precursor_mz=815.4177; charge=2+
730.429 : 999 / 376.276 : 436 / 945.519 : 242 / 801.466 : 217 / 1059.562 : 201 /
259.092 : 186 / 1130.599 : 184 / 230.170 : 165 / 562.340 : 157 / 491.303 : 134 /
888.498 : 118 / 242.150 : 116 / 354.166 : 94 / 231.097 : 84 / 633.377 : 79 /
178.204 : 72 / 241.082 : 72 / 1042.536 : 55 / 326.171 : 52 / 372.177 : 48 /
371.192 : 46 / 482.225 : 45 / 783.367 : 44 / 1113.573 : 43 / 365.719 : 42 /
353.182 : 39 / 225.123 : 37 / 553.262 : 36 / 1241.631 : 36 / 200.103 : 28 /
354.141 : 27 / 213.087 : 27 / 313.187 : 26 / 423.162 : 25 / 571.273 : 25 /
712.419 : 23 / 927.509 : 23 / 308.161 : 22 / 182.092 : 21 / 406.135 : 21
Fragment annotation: y1 (376.276) | y2 (491.303) | y3 (562.340) | y4 (633.377) | y5 (730.429) | y6 (801.466) | y7 (888.498) | y8 (945.519) | y9 (1059.562) | y10 (1130.599) | b2 (259.092) | b3 (372.177) | b5 (571.273) | y5-H2O (712.419) | y8-H2O (927.509) | y9-NH3 (1042.536) | y10-NH3 (1113.573) | y11-NH3 (1241.631) | b2-H2O (241.082) | b3-H2O (354.166) | b4-H2O (482.225) | b5-H2O (553.262) | a2 (231.097) | internal-QA (200.103) | internal-LQ (242.150) | internal-LQA (313.187) | internal-ELQ-H2O (353.182) | internal-ELQ (371.192) | cleaved tag (230.170)
Interpretation: EELQANGSAPAADK[TMT6plex] (prob. 99%)
Elemental formula: C65[13C]4H113N18[15N]O26
Calculated mass: 1628.8209 Da
Matched intensity: 91%
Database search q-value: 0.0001
Protein match: Myristoylated alanine-rich C-kinase substrate (Marcks, P26645)
Protein positions: 56-69
Taxon: Mus musculus

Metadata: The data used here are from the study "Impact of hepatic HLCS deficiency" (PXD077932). The sample material stems from Mus musculus. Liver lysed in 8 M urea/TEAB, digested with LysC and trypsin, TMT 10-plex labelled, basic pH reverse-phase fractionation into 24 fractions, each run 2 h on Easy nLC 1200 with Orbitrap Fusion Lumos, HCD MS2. Recorded for this sample: run type: fraction series; material: liver; genotype: Hlcs floxed; time: 24 h fasted; tmt mix: eGFP-injected control and iCre-injected Hlcs liver knockout; fraction: 19. The peptides come from proteins digested with trypsin. Fragmentation was carried out by HCD, with Orbitrap Fusion Lumos as the instrument.